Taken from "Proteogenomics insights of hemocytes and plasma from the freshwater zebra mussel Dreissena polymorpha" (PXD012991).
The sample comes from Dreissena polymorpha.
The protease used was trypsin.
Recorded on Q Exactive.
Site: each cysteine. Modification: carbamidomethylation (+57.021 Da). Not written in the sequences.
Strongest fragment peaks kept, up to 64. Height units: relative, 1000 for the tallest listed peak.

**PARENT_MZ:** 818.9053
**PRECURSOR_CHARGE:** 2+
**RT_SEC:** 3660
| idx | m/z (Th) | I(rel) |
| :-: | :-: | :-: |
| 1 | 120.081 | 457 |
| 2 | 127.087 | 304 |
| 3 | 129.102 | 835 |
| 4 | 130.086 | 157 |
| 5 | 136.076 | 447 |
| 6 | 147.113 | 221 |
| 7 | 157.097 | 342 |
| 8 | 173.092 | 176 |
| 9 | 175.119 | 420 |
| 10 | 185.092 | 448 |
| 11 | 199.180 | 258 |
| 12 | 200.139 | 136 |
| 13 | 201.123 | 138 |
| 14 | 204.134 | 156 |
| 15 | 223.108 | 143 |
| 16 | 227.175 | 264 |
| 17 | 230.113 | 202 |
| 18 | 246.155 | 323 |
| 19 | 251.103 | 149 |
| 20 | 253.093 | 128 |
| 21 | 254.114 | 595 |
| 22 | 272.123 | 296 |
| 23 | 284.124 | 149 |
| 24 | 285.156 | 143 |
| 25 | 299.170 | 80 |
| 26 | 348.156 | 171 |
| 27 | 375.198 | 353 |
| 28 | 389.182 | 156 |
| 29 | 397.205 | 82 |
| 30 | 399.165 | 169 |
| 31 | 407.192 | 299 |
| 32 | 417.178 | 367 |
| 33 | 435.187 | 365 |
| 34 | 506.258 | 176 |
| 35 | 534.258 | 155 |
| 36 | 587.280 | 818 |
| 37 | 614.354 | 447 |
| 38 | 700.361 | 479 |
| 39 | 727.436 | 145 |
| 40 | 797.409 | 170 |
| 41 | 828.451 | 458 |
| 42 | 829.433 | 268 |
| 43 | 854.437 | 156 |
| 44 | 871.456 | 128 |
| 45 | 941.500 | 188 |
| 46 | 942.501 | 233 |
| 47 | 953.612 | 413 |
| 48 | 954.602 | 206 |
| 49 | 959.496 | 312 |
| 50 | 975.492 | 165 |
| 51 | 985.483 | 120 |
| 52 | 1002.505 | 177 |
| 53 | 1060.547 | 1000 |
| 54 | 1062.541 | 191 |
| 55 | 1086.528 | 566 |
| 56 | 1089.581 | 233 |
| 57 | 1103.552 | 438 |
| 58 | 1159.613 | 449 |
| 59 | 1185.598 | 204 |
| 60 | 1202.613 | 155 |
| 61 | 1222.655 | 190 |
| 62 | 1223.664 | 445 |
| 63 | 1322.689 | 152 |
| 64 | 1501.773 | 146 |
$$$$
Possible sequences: {"SPSYVTMK(+43.01)LPDEAR": "strong, 90%"}
Modifications: carbamylation on K8; Calculated monoisotopic mass: 1635.7927 Da; Precursor error: +2.1 ppm; Cleavages seen: 11 of 13; Protein: Reelin (DPMN_131701, A0A9D4FR46); Observed mass: 1635.796 Da
Annotated peaks: 136.076 = imm(Y), 157.097 = a2, 175.119 = y1, 185.092 = b2, 201.123 = internal VT, 223.108 = internal SY-CO, 246.155 = y2, 251.103 = internal SY, 254.114 = b3-H2O, 272.123 = b3, 348.156 = internal PSY, 375.198 = y3, 407.192 = a4, 417.178 = b4-H2O, 435.187 = b4, 506.258 = a5, 534.258 = b5, 587.280 = y5, 700.361 = y6, 854.437 = y7-NH3, 871.456 = y7, 985.483 = y8-NH3, 1002.505 = y8, 1086.528 = y9-NH3, 1103.552 = y9, 1185.598 = y10-NH3, 1202.613 = y10